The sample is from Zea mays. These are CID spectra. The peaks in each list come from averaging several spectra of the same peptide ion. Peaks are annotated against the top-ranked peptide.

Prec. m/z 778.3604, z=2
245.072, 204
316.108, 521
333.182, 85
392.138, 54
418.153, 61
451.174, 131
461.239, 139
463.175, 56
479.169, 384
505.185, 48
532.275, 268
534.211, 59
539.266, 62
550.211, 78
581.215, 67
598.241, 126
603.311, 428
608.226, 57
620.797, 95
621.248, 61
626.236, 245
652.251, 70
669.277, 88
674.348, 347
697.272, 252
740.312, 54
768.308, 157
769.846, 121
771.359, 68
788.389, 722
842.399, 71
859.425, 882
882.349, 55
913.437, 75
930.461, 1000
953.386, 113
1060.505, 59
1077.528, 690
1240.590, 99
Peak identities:
  333.182 y3
  461.239 y4
  532.275 y5
  603.311 y6
  674.348 y7
  788.389 y8
  859.425 y9
  930.461 y10
  1077.528 y11
  539.266 y11²⁺
  1240.590 y12
  620.797 y12²⁺
  245.072 b2
  316.108 b3
  479.169 b4
  626.236 b5
  697.272 b6
  768.308 b7
  882.349 b8
  953.386 b9
  771.359 y8-NH3
  842.399 y9-NH3
  913.437 y10-NH3
  1060.505 y11-NH3
  608.226 b5-H2O
  451.174 a4
  598.241 a5
  669.277 a6
  740.312 a7
Interpretation: DEAYFAANAAAQASR
Confidence in the match: 0.99
Mods: none
Explained intensity: 92%
Backbone bonds with an ion: 11 of 14
Order taken from the database: D1-E2, A13-R15